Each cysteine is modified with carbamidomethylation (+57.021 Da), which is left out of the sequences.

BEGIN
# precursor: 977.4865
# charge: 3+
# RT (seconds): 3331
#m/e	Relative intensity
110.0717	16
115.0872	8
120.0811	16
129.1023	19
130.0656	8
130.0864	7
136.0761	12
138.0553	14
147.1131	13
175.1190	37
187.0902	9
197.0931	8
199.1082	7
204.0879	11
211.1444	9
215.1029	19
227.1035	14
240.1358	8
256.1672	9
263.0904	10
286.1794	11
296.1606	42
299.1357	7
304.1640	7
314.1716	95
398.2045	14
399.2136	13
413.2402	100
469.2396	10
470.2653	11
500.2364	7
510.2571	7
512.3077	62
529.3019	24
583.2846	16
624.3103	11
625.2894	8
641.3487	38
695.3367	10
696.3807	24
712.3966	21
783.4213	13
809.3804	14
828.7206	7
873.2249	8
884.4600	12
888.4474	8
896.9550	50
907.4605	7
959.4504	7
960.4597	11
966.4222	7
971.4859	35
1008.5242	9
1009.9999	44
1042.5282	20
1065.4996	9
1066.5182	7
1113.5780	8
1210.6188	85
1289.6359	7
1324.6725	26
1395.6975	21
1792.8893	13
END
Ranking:
#1 [Acetyl]-ATVVVEAAEPEPSGGVANPAASTSPSLSHR (confidence 0.99)
Elemental formula: C124H200N36O46
Precursor mass error: -1.4 ppm
Intensity explained: 72%
Cleavages seen: 19 of 29
Protein: Microtubule-associated protein 1B/S N-terminal domain-containing protein (A0A5F9CTE8)
Organism: Oryctolagus cuniculus
Observed mass: 2929.438 Da
Order not shown by the fragments: A1-T2, P10-E11, P12-V16, T23-S24, P25-L27, S28-H29
What each peak is: 110.0717 is immonium H, 175.1190 is y1, 197.0931 is b2-H2O, 199.1082 is internal EP-CO, 215.1029 is b2, 227.1035 is internal EP, 240.1358 is internal PAA, 286.1794 is a3, 296.1606 is b3-H2O, 299.1357 is internal PSGG, 314.1716 is b3, 398.2045 is internal PSGGV, 399.2136 is y3, 413.2402 is b4, 469.2396 is internal PSGGVA, 512.3077 is b5, 641.3487 is b6, 696.3807 is y6, 712.3966 is b7, 783.4213 is b8, 884.4600 is y8, 888.4474 is y19-NH3(2+), 896.9550 is y19(2+), 971.4859 is y9, 1009.9999 is y21(2+), 1042.5282 is y10, 1113.5780 is y11, 1210.6188 is y12, 1324.6725 is y13, 1395.6975 is y14, 1792.8893 is y19

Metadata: The analysed material came from Oryctolagus cuniculus. Sample details: material: brain-derived extracellular vesicles. Enzyme used for proteolysis: trypsin. Run on Orbitrap Exploris 240.